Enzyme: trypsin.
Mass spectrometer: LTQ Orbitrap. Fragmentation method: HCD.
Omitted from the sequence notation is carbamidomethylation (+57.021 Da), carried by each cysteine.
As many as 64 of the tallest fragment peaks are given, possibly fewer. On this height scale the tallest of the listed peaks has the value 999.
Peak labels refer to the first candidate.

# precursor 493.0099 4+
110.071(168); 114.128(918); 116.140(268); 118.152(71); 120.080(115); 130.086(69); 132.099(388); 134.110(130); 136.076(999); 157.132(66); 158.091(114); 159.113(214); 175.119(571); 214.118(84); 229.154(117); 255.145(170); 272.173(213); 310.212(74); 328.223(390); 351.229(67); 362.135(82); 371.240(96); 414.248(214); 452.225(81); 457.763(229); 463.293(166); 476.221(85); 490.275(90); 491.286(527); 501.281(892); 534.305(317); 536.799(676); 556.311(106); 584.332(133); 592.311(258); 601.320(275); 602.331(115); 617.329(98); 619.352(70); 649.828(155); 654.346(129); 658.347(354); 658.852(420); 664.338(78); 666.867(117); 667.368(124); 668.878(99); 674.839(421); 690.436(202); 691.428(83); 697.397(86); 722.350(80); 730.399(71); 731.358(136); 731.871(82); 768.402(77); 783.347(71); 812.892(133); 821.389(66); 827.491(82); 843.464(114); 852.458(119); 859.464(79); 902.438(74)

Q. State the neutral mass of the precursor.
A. Using (m/z − 1.00728) × 4, the mass is 1968.010 Da.

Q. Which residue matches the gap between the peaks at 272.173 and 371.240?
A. Observed 99.067, residue mass 99.068, matched to valine (V).

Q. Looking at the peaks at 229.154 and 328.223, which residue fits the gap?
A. A residue mass of 99.068, that of valine (V), matches the observed gap of 99.069.

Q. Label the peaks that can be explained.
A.
- H immonium, 110.071
- a1, 114.128
- Y immonium, 136.076
- y1-17, 158.091
- y1, 175.119
- b2, 229.154
- y2-17, 255.145
- y2, 272.173
- b3-18, 310.212
- b3, 328.223
- y3, 371.240
- y6(2+), 414.248
- y7(2+), 457.763
- a4, 463.293
- b4, 491.286
- y8(2+), 501.281
- y4, 534.305
- y9(2+), 536.799
- y10-18(2+), 592.311
- y10(2+), 601.320
- y11-17(2+), 649.828
- b5, 654.346
- y11(2+), 658.347
- y11(2+)+i, 658.852
- y5, 690.436
- y12-17(2+), 731.358
- b6, 768.402
- y13-17(2+), 812.892
- y6, 827.491

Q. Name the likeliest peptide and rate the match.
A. [+28.0313]-ISVYYNEASSHK[+28.0313]YVPR
Estimated confidence: fairly confident, 90%